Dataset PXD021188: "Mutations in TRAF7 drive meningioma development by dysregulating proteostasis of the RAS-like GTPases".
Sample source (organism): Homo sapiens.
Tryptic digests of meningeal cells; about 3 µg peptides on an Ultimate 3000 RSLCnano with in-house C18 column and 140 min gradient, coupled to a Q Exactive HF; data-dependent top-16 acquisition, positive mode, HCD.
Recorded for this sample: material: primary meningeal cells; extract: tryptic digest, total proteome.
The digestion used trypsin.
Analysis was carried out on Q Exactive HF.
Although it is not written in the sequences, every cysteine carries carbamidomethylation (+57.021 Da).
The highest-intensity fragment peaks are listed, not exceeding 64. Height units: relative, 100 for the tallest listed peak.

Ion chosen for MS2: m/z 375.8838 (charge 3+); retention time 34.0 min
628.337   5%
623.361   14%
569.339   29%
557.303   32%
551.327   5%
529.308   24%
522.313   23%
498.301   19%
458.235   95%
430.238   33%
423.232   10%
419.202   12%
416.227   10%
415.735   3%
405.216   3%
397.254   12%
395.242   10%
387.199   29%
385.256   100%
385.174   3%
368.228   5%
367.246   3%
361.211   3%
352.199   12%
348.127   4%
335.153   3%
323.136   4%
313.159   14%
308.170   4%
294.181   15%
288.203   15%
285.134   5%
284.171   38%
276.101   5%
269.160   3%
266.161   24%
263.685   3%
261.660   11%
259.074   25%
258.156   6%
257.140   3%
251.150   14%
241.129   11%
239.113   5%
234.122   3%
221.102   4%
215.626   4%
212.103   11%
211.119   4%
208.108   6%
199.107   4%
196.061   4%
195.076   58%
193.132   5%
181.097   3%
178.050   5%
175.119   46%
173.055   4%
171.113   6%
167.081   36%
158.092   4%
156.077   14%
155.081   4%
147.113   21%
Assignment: TREAVATLHK [99%]
Modifications: none
Share of listed intensity explained: 42%
Bond coverage: 8 of 9
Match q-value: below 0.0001
Species: Homo sapiens
Fragment matches: 147.113 y1, 284.171 y2, 397.254 y3, 498.301 y4, 569.339 y5, 258.156 b2, 387.199 b3, 458.235 b4, 557.303 b5, 628.337 b6, 266.161 y2-H2O, 551.327 y5-H2O, 241.129 b2-NH3, 430.238 a4, 529.308 a5, 352.199 int. TLH, 423.232 int. ATLH